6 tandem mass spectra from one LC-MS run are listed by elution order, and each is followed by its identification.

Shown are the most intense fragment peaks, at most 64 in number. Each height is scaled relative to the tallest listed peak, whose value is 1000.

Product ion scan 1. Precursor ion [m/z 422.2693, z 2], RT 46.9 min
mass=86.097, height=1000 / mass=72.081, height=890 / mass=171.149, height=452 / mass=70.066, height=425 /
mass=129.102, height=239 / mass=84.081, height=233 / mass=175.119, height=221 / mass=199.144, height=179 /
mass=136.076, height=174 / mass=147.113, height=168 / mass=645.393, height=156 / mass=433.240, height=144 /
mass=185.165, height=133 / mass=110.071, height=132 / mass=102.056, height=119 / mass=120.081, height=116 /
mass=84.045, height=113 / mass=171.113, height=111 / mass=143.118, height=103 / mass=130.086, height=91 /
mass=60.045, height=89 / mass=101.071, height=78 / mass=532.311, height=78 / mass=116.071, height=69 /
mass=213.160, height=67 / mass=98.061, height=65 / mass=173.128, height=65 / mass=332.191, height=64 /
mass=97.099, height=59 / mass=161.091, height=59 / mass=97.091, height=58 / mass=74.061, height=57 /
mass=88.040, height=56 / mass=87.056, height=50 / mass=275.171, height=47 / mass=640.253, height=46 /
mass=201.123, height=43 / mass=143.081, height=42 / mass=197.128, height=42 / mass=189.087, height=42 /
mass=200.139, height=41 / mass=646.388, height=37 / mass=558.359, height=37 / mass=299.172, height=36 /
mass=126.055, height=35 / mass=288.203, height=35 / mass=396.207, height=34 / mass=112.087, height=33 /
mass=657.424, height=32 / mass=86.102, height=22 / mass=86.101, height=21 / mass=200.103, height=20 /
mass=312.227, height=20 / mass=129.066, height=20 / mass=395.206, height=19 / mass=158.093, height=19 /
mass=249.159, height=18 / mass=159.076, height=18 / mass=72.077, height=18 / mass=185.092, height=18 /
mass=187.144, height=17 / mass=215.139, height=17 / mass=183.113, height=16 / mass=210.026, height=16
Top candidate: VVLVTGGAK
Confidence: very strong, 99%
Modified residues: none; Precursor neutral mass: 842.524 Da; Order not fixed by the main ion series: G7-A8
Labelled peaks:
mz,ion
147.113,y1
275.171,y3
332.191,y4
433.240,y5
532.311,y6
645.393,y7
199.144,b2
312.227,b3
129.102,y1-18
130.086,y1-17
200.139,y2-18
201.123,y2-17
171.149,a2
101.071,int(GA-28)
129.066,int(GA)
159.076,int(TG)
185.165,int(VL-28)
213.160,int(VL)
72.081,immonium V
74.061,immonium T
84.081,immonium K-17
86.097,immonium L/I

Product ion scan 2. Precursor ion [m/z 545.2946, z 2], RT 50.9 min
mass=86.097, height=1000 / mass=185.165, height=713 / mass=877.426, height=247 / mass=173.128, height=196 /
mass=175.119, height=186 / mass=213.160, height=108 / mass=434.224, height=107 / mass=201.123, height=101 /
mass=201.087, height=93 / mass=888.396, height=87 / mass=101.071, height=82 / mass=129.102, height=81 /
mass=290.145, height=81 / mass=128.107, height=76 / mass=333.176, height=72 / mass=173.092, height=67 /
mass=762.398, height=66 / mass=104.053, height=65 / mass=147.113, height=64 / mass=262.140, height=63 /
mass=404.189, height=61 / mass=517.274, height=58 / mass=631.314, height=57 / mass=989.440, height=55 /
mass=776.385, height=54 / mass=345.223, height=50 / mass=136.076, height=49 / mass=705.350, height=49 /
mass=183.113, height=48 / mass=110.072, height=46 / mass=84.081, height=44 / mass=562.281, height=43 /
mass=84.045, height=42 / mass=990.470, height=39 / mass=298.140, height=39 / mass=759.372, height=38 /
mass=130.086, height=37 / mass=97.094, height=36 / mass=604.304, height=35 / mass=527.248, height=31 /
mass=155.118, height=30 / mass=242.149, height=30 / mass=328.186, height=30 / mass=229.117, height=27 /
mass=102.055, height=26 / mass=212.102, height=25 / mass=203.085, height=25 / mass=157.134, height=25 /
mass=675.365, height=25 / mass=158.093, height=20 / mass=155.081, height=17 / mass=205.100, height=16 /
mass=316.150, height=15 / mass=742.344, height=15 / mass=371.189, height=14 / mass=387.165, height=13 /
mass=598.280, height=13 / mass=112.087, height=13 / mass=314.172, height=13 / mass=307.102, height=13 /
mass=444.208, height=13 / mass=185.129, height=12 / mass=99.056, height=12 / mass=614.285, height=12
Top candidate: VIDSLQTADK
Confidence: very strong, 99%
Modified residues: none; Precursor neutral mass: 1088.575 Da; Order not fixed by the main ion series: V1-I2
Labelled peaks:
mz,ion
147.113,y1
262.140,y2
333.176,y3
434.224,y4
562.281,y5
675.365,y6
762.398,y7
877.426,y8
213.160,b2
328.186,b3
129.102,y1-18
130.086,y1-17
316.150,y3-17
185.165,a2
155.081,int(TA-18)
173.092,int(TA)
173.128,int(SL-28)
183.113,int(SL-18)
201.123,int(SL)
229.117,int(ID)
242.149,int(LQ)
444.208,int(DSLQ)
84.045,immonium Q-17
84.081,immonium K-17
86.097,immonium L/I
101.071,immonium Q

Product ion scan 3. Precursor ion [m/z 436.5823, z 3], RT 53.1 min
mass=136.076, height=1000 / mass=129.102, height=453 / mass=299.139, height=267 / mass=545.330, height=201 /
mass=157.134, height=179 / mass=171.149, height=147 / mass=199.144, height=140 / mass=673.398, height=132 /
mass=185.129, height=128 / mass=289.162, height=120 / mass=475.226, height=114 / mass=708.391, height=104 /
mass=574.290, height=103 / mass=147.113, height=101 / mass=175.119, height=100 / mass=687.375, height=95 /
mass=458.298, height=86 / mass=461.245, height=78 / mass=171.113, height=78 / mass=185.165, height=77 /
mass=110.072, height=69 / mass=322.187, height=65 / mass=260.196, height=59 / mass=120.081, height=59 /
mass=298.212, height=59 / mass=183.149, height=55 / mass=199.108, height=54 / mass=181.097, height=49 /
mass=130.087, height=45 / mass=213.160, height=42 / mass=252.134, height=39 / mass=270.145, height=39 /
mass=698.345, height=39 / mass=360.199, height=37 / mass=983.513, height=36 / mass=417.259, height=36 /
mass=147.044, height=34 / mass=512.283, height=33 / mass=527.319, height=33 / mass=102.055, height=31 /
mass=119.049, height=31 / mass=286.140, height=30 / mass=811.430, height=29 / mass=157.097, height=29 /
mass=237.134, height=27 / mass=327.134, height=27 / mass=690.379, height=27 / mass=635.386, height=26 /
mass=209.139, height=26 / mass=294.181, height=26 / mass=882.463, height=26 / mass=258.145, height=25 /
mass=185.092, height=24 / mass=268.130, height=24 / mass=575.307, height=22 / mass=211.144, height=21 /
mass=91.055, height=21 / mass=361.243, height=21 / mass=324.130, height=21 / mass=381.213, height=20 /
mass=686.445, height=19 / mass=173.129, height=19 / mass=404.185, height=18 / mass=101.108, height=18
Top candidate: KVPTALADHVEK
Confidence: strong, 90%
Modified residues: none; Precursor neutral mass: 1306.725 Da; Order not fixed by the main ion series: K1-P3, A7-D8, H9-E11
Labelled peaks:
mz,ion
147.113,y1
512.283,y4
698.345,y6
811.430,y7
882.463,y8
983.513,y9
129.102,y1-18
130.087,y1-17
258.145,y2-18
211.144,b2-17
101.108,a1
102.055,immonium E
110.072,immonium H

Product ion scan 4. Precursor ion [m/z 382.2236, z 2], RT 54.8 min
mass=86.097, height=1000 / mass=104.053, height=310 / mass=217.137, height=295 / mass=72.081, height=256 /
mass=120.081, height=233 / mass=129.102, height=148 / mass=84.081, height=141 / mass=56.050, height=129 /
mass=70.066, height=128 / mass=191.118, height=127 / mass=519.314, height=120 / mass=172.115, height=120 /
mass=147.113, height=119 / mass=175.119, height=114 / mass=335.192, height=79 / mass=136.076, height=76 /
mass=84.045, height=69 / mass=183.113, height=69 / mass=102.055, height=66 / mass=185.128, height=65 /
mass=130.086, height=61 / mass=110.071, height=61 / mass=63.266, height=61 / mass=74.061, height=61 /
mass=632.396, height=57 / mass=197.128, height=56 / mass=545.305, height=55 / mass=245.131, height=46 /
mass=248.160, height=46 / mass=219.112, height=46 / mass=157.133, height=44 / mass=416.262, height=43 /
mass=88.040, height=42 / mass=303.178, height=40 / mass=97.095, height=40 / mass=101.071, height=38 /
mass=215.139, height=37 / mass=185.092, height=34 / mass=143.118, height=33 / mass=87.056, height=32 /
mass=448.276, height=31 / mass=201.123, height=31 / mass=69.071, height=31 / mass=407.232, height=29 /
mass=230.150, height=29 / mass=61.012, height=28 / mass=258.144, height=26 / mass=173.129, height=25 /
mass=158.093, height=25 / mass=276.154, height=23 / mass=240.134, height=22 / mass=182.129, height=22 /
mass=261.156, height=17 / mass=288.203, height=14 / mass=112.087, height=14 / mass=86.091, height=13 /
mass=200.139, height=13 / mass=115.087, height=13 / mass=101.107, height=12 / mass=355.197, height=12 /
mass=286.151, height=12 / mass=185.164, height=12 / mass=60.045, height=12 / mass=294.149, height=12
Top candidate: MLALSTK
Confidence: very strong, 99%
Modified residues: none; Precursor neutral mass: 762.433 Da; Order not fixed by the main ion series: none
Labelled peaks:
mz,ion
147.113,y1
248.160,y2
335.192,y3
448.276,y4
519.314,y5
632.396,y6
245.131,b2
129.102,y1-18
130.086,y1-17
230.150,y2-18
217.137,a2
157.133,int(LA-28)
173.129,int(LS-28)
183.113,int(LS-18)
185.128,int(LA)
201.123,int(LS)
60.045,immonium S
74.061,immonium T
84.081,immonium K-17
86.097,immonium L/I
101.107,immonium K
104.053,immonium M

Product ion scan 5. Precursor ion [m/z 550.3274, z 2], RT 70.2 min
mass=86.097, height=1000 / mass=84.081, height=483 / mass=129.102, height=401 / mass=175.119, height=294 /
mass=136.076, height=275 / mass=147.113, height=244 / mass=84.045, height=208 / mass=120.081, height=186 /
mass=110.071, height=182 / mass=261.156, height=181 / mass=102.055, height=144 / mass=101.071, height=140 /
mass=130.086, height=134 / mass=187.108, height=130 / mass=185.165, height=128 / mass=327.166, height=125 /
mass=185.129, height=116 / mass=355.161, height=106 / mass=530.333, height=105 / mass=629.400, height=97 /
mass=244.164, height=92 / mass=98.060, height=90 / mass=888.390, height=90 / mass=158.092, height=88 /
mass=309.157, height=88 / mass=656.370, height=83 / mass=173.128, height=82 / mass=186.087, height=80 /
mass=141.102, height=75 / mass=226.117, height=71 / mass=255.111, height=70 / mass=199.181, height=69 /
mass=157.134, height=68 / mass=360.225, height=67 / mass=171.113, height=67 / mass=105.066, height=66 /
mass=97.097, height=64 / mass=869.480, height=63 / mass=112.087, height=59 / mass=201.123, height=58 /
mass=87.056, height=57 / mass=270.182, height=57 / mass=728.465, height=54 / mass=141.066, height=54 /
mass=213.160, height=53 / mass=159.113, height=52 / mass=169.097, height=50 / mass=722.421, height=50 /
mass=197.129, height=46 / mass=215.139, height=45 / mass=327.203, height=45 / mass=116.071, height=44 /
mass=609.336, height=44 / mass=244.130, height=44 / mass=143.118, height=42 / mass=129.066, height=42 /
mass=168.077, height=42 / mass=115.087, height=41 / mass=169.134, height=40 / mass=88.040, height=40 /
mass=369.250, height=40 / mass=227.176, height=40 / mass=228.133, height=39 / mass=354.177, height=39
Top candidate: QGSVVVGLVNK
Confidence: very strong, 99%
Modified residues: none; Precursor neutral mass: 1098.640 Da; Order not fixed by the main ion series: Q1-G2, S3-V4, G7-L8
Labelled peaks:
mz,ion
147.113,y1
261.156,y2
360.225,y3
530.333,y5
629.400,y6
728.465,y7
186.087,b2
129.102,y1-18
130.086,y1-17
244.130,y2-17
168.077,b2-18
255.111,b3-18
354.177,b4-18
355.161,b4-17
609.336,b7-18
722.421,b8-18
101.071,a1
158.092,a2
270.182,int(VGL)
327.203,int(LVN)
369.250,int(VVGL)
84.045,immonium Q-17
84.081,immonium K-17
86.097,immonium L/I
87.056,immonium N

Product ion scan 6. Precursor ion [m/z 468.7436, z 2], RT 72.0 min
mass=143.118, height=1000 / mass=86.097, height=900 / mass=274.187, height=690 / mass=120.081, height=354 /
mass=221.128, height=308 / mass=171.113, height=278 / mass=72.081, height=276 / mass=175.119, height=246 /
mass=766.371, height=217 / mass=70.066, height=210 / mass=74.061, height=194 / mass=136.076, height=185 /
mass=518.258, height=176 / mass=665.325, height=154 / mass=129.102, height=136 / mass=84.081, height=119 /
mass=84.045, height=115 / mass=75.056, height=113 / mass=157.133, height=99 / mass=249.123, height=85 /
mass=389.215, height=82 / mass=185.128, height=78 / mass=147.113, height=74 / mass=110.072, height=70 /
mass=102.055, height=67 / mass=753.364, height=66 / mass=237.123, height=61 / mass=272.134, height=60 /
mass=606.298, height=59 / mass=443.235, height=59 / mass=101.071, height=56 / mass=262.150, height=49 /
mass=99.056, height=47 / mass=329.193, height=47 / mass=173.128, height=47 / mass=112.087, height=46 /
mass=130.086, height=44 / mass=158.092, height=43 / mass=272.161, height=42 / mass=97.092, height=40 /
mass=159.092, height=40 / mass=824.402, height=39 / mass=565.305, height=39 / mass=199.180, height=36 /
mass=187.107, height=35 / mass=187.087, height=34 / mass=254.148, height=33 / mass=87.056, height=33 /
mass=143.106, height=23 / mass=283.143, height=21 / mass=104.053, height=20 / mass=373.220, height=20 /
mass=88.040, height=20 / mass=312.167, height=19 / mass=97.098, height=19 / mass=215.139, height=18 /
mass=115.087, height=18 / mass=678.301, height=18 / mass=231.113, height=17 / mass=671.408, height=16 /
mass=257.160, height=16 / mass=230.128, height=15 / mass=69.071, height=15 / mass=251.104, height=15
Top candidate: GITFEDVR
Confidence: very strong, 99%
Modified residues: none; Precursor neutral mass: 935.473 Da; Order not fixed by the main ion series: G1-I2
Labelled peaks:
mz,ion
175.119,y1
274.187,y2
389.215,y3
518.258,y4
665.325,y5
766.371,y6
171.113,b2
272.161,b3
158.092,y1-17
257.160,y2-17
254.148,b3-18
143.118,a2
215.139,int(IT)
221.128,int(TF-28)
231.113,int(TF-18)
249.123,int(TF)
72.081,immonium V
74.061,immonium T
84.045,immonium E-18
86.097,immonium L/I
88.040,immonium D
102.055,immonium E
112.087,immonium R-17
120.081,immonium F

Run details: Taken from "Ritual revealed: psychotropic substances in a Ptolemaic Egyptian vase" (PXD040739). Sample details: material: archaeological vase residue (pulverized pottery); extract: SDS digest with trypsin (S-Trap). Digestion enzyme: trypsin. Measured on Q Exactive Plus (HCD).